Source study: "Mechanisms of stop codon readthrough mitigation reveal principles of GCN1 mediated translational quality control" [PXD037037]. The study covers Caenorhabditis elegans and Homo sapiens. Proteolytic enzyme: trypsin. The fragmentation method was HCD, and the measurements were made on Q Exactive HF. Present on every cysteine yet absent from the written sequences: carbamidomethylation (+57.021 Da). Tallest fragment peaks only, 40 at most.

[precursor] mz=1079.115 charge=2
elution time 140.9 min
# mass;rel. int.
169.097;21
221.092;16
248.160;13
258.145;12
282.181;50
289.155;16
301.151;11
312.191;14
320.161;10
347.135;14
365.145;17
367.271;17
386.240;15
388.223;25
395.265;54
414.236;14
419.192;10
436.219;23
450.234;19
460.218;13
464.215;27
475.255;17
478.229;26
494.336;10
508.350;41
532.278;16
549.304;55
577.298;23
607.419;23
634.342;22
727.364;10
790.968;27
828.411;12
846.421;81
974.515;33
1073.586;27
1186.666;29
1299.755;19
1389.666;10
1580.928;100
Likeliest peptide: YGVSGIPALIIVKPDGTEVTK (confidence 99%)
Formula: C99H165N23O30
Calculated mass: 2156.2093 Da
Matched intensity: 61%
Protein match: protein-disulfide reductase (C32D5.8, Q65ZJ7)
Marked peaks: int(PA) 169.097, b2 221.092, y2 248.160, int(SGI) 258.145, int(IPA) 282.181, int(GVSG) 301.151, b3 320.161, int(IPAL) 395.265, a5 436.219, b5 464.215, int(PALII) 508.350, a6 549.304, b6 577.298, int(PALIIV) 607.419, y6 634.342, y8-H2O 828.411, y8 846.421, y9 974.515, y10 1073.586, y11 1186.666, y12 1299.755